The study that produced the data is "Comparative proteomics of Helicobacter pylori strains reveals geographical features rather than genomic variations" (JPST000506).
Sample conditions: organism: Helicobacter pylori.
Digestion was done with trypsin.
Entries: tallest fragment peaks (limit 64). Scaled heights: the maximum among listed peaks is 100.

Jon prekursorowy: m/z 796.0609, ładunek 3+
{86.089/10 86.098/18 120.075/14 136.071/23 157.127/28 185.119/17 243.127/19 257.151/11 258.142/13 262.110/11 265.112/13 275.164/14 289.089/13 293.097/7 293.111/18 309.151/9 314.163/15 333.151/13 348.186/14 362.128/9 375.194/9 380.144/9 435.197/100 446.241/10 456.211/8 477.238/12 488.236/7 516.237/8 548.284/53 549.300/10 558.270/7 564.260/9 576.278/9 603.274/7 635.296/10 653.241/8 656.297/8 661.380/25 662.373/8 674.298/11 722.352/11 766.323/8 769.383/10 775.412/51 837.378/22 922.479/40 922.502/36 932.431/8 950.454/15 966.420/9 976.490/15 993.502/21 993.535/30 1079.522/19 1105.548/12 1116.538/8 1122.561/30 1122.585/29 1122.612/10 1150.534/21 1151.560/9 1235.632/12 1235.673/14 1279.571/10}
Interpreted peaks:
y2+ 275.164
y3+ 435.197
y4+ 548.284
y5+ 661.380
b3+ 348.186
b4+ 477.238
b5+ 564.260
y2-NH3+ 258.142
internal YES 380.144
imm L/I 86.098
Likeliest peptide: AIYESVSDLEALEAFSLLC[+57.0215]QK
Assignment confidence: 85%
Not ruled out: another sequence or form 15%
Mods: carbamidomethylation on C19
Chemical formula: C106H168N24O36S
Explained intensity: 25%
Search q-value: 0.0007
Source protein: Tryptophan synthase beta chain (trpB, A0AAE7ATV5)
Species: Helicobacter pylori
Order not fixed by the main ion series: A1-Y3, V6-S16, Q20-K21